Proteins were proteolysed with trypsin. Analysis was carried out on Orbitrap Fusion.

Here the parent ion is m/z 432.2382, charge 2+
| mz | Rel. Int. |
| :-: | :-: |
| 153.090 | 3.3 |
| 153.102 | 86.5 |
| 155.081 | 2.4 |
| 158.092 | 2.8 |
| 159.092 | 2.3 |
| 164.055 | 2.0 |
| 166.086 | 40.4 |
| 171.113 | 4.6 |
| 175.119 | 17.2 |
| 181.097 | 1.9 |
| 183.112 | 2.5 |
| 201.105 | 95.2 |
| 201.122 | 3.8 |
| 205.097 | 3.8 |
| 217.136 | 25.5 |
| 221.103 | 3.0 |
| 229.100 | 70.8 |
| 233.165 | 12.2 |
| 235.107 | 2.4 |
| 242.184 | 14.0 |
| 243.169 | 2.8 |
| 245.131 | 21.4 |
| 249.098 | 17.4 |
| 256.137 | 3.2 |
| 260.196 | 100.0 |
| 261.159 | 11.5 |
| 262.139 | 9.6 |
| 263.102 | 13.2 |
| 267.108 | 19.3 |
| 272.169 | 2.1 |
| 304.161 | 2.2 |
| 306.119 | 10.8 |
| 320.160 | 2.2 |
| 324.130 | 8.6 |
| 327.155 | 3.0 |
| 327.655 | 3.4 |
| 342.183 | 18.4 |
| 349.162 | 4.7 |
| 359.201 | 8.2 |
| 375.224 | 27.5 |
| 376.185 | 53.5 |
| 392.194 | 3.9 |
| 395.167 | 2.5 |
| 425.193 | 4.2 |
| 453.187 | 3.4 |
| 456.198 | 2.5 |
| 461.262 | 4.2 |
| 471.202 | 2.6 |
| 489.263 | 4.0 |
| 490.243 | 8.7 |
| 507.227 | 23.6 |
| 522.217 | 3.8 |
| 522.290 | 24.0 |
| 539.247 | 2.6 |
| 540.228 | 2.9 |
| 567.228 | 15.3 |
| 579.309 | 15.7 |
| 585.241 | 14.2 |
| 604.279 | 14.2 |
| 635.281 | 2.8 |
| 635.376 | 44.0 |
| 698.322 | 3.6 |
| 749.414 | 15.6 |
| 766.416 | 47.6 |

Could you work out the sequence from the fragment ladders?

For the precursor at m/z 432.2382 in charge state 2+, the neutral mass is 862.462 Da.

y series from the C-terminal end, starting value H2O + H+ (19.018):
y2 260.196: +241.178 = a gap consistent with K + L/I
y3 375.224: +115.028 = D
y4 522.290: +147.066 = F
y5 635.376: +113.086 = L/I
y6 766.416: +131.040 = M
Gap between the last y ion and the whole peptide (MH+): 97.05 = P

Reading the b ions from the N-terminus, with a proton (1.007) as the start:
b2 229.100: +228.093 = a gap consistent with D + L/I, or E + V, or M + P, or N + N
b3 342.183: +113.083 = L/I
b5 604.279: +262.096 = a gap consistent with D + F, or M + M
Last b ion to MH+ minus water: 241.18 = a gap consistent with K + L/I

Putting the steps together: PMLFD[gap 241.178]. This is not a full sequence. Read L as L or I.

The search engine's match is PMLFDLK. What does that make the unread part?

241.178 Da is LK, whose residues add up to 241.179.
The whole peptide comes to 862.462 Da, against 862.462 measured.

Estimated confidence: 95%
Fragment annotation: 201.105: a2, 217.136: int ML-CO, 229.100: b2, 233.165: int LF-CO, 235.107: int FD-CO, 242.184: y2-H2O, 243.169: y2-NH3, 245.131: int ML, 260.196: y2, 261.159: int LF, 263.102: int FD, 342.183: b3, 375.224: y3, 376.185: int LFD, 507.227: int MLFD, 522.290: y4, 604.279: b5, 635.376: y5, 766.416: y6